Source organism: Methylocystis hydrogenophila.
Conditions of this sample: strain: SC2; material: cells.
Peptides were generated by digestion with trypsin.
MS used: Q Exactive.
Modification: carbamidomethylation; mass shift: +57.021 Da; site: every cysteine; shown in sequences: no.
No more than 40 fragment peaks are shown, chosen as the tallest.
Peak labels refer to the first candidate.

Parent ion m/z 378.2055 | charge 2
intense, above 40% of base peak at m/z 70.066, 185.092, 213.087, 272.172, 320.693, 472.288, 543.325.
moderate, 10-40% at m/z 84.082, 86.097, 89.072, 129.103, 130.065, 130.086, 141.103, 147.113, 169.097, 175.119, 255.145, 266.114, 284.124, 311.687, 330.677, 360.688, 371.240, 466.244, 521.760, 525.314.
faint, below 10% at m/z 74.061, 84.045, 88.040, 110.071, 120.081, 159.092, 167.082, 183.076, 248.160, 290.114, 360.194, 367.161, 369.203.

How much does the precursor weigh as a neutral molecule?
The value is 754.396 Da, the product of (m/z − 1.00728) and 2.

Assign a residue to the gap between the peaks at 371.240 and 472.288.
The gap equals 101.048 and corresponds to threonine (T), which has a residue mass of 101.048.

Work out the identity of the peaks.
y1 +R 175.12; y2 +P 272.17; y3 +V 371.24; y4 +T 472.29; y5 +A 543.33; y6++ +P 320.69; b2 +DP 213.09; b3 +A 284.12; y2-NH3 255.15; y5-H2O 525.31; y6-H2O++ 311.69; b3-H2O 266.11; b4-H2O 367.16; a1 88.04; a2 185.09; precursor-H2O++ 369.20; internal PA-CO 141.10; internal PA 169.10; immonium P 70.07; immonium T 74.06

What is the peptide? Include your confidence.
DPATVPR (near certain)

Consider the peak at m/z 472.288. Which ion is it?
The annotation at m/z 472.288 is y4, which stands for the last 4 residues (TVPR), charge 1+.

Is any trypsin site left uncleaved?
None were missed.

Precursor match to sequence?
The theoretical m/z is 378.2060, which gives an error of -1.2 ppm.